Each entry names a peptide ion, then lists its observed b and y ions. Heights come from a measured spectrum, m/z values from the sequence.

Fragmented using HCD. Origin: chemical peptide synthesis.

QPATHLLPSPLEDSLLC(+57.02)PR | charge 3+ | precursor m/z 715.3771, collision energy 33
mz 175.119 abund 8 y1 | mz 272.172 abund 33 y2
mz 373.205 abund 2 y6^2 | mz 432.202 abund 50 y3
mz 535.262 abund 2 b5 | mz 545.286 abund 75 y4
mz 600.308 abund 36 y10^2 | mz 643.824 abund 2 y11^2
mz 648.346 abund 3 b6 | mz 658.370 abund 33 y5
mz 692.350 abund 9 y12^2 | mz 745.403 abund 96 y6
mz 761.430 abund 12 b7 | mz 860.429 abund 89 y7
mz 945.515 abund 5 b9 | mz 989.472 abund 100 y8
mz 1102.556 abund 29 y9 | mz 1199.609 abund 29 y10
mz 1286.641 abund 10 y11 | mz 1383.694 abund 14 y12

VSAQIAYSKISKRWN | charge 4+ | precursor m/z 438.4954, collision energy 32
mz 133.061 abund 35 y1 | mz 187.108 abund 19 b2
mz 345.688 abund 5 y5^2 | mz 386.203 abund 18 b4
mz 418.231 abund 5 y10^3 | mz 466.277 abund 16 y7^2
mz 475.241 abund 5 y3 | mz 499.287 abund 5 b5
mz 509.793 abund 48 y8^2 | mz 591.325 abund 66 y9^2
mz 603.336 abund 11 y4 | mz 626.844 abund 100 y10^2
mz 683.385 abund 72 y11^2 | mz 690.368 abund 67 y5
mz 747.415 abund 22 y12^2 | mz 782.933 abund 5 y13^2
mz 803.452 abund 50 y6 | mz 931.547 abund 13 y7
mz 1018.579 abund 24 y8 | mz 1252.680 abund 6 y10

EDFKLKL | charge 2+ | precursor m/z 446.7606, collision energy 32
mz 132.102 abund 99 y1 | mz 245.077 abund 39 b2
mz 251.192 abund 4 y4^2 | mz 260.197 abund 100 y2
mz 324.726 abund 62 y5^2 | mz 373.281 abund 50 y3
mz 381.213 abund 35 b6^2 | mz 382.239 abund 18 y6^2
mz 392.145 abund 8 b3 | mz 501.376 abund 57 y4
mz 520.240 abund 7 b4 | mz 633.324 abund 28 b5
mz 648.444 abund 49 y5 | mz 761.419 abund 51 b6
mz 763.471 abund 19 y6

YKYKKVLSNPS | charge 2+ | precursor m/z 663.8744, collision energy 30
mz 203.103 abund 100 y2 | mz 292.166 abund 23 b2
mz 317.146 abund 7 y3 | mz 455.229 abund 6 b3
mz 505.805 abund 4 b8^2 | mz 562.827 abund 22 b9^2
mz 582.343 abund 9 y10^2 | mz 583.324 abund 4 b4
mz 611.353 abund 13 b10^2 | mz 616.330 abund 6 y6
mz 744.425 abund 6 y7 | mz 810.487 abund 11 b6
mz 872.520 abund 8 y8 | mz 923.571 abund 12 b7
mz 1010.603 abund 8 b8 | mz 1035.583 abund 25 y9
mz 1124.646 abund 34 b9

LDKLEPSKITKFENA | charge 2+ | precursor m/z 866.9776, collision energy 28
mz 204.098 abund 12 y2 | mz 229.118 abund 2 b2
mz 333.140 abund 3 y3 | mz 357.213 abund 23 b3
mz 470.297 abund 41 b4 | mz 480.209 abund 8 y4
mz 563.329 abund 2 b10^2 | mz 567.811 abund 4 y10^2
mz 599.340 abund 93 b5 | mz 608.304 abund 12 y5
mz 632.333 abund 3 y11^2 | mz 688.875 abund 5 y12^2
mz 700.911 abund 18 b12^2 | mz 709.352 abund 16 y6
mz 752.922 abund 55 y13^2 | mz 765.432 abund 51 b13^2
mz 810.436 abund 14 y14^2 | mz 822.436 abund 43 y7
mz 911.520 abund 6 b8 | mz 950.531 abund 5 y8
mz 1024.604 abund 10 b9 | mz 1037.563 abund 5 y9
mz 1125.651 abund 9 b10 | mz 1134.615 abund 100 y10
mz 1253.746 abund 13 b11 | mz 1263.658 abund 24 y11
mz 1376.742 abund 13 y12 | mz 1400.815 abund 6 b12

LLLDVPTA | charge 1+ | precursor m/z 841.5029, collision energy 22
mz 227.175 abund 2 b2 | mz 288.155 abund 48 y3
mz 340.259 abund 2 b3 | mz 387.224 abund 6 y4
mz 455.286 abund 17 b4 | mz 502.251 abund 2 y5
mz 554.355 abund 100 b5 | mz 615.335 abund 3 y6
mz 651.408 abund 3 b6 | mz 752.455 abund 3 b7

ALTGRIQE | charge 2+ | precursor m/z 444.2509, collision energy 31
mz 148.060 abund 4 y1 | mz 185.128 abund 12 b2
mz 276.119 abund 3 y2 | mz 286.176 abund 2 b3
mz 352.190 abund 1 y6^2 | mz 389.203 abund 1 y3
mz 499.299 abund 2 b5 | mz 545.304 abund 1 y4
mz 602.326 abund 18 y5 | mz 703.373 abund 100 y6
mz 740.441 abund 2 b7 | mz 816.457 abund 3 y7

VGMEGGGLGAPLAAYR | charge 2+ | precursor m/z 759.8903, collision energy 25
mz 157.097 abund 2 b2 | mz 175.119 abund 8 y1
mz 288.138 abund 9 b3 | mz 338.182 abund 10 y2
mz 409.219 abund 11 y3 | mz 417.180 abund 18 b4
mz 474.202 abund 4 b5 | mz 480.257 abund 8 y4
mz 531.223 abund 3 b6 | mz 588.245 abund 7 b7
mz 593.341 abund 1 y5 | mz 616.325 abund 7 y13^2
mz 681.845 abund 10 y14^2 | mz 690.393 abund 81 y6
mz 701.329 abund 21 b8 | mz 710.356 abund 6 y15^2
mz 758.350 abund 5 b9 | mz 761.430 abund 20 y7
mz 818.452 abund 100 y8 | mz 829.387 abund 19 b10
mz 931.536 abund 18 y9 | mz 988.557 abund 22 y10
mz 1039.524 abund 3 b12 | mz 1045.579 abund 23 y11
mz 1102.600 abund 50 y12 | mz 1110.561 abund 3 b13
mz 1181.598 abund 2 b14 | mz 1231.643 abund 10 y13
mz 1344.662 abund 2 b15

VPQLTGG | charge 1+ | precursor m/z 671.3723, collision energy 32
mz 197.128 abund 34 b2 | mz 234.108 abund 14 y3
mz 325.187 abund 89 b3 | mz 347.193 abund 10 y4
mz 438.271 abund 75 b4 | mz 475.251 abund 12 y5
mz 539.319 abund 27 b5 | mz 572.304 abund 100 y6
mz 596.340 abund 13 b6

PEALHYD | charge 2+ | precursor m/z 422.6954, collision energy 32
mz 134.045 abund 13 y1 | mz 227.103 abund 44 b2
mz 274.645 abund 38 b5^2 | mz 297.108 abund 50 y2
mz 298.140 abund 84 b3 | mz 411.224 abund 41 b4
mz 434.167 abund 100 y3 | mz 547.251 abund 23 y4
mz 548.283 abund 54 b5 | mz 618.288 abund 25 y5
mz 747.331 abund 51 y6

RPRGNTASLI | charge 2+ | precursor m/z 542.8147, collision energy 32
mz 132.102 abund 21 y1 | mz 245.186 abund 33 y2
mz 254.161 abund 14 b2 | mz 291.167 abund 5 b5^2
mz 332.218 abund 4 y3 | mz 341.691 abund 17 b6^2
mz 377.209 abund 25 b7^2 | mz 410.262 abund 8 b3
mz 420.725 abund 100 b8^2 | mz 467.284 abund 2 b4
mz 477.267 abund 92 b9^2 | mz 504.303 abund 2 y5
mz 753.411 abund 8 b7 | mz 831.468 abund 11 y8
mz 840.443 abund 7 b8 | mz 928.521 abund 27 y9
mz 953.528 abund 5 b9

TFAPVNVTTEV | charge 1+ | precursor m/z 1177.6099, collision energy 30
mz 247.129 abund 7 y2 | mz 249.123 abund 39 b2
mz 320.160 abund 53 b3 | mz 348.177 abund 13 y3
mz 417.213 abund 24 b4 | mz 449.224 abund 14 y4
mz 516.282 abund 22 b5 | mz 630.325 abund 33 b6
mz 662.336 abund 7 y6 | mz 729.393 abund 100 b7
mz 761.404 abund 7 y7 | mz 830.441 abund 12 b8
mz 858.457 abund 61 y8 | mz 929.494 abund 19 y9
mz 1060.531 abund 9 b10

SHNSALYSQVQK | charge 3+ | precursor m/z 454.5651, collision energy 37
mz 147.113 abund 20 y1 | mz 213.590 abund 2 b4^2
mz 225.098 abund 100 b2 | mz 249.109 abund 1 b5^2
mz 275.171 abund 31 y2 | mz 339.141 abund 34 b3
mz 374.240 abund 39 y3 | mz 426.173 abund 50 b4
mz 497.210 abund 75 b5 | mz 502.298 abund 11 y4
mz 589.330 abund 65 y5 | mz 610.294 abund 36 b6
mz 752.394 abund 27 y6 | mz 773.358 abund 3 b7
mz 865.478 abund 3 y7

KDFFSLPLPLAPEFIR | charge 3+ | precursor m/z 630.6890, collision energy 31
mz 175.119 abund 5 y1 | mz 244.129 abund 3 b2
mz 331.187 abund 27 y5^2 | mz 366.706 abund 4 y6^2
mz 391.198 abund 2 b3 | mz 418.221 abund 10 b7^2
mz 435.271 abund 8 y3 | mz 471.774 abund 45 y8^2
mz 474.763 abund 2 b8^2 | mz 523.289 abund 13 b9^2
mz 538.266 abund 2 b4 | mz 564.314 abund 7 y4
mz 625.298 abund 6 b5 | mz 661.367 abund 100 y5
mz 732.404 abund 58 y6 | mz 738.382 abund 73 b6
mz 835.435 abund 6 b7 | mz 845.488 abund 23 y7
mz 942.541 abund 86 y8 | mz 948.519 abund 56 b8
mz 1055.625 abund 3 y9 | mz 1152.678 abund 2 y10
mz 1158.656 abund 3 b10 | mz 1229.693 abund 2 b11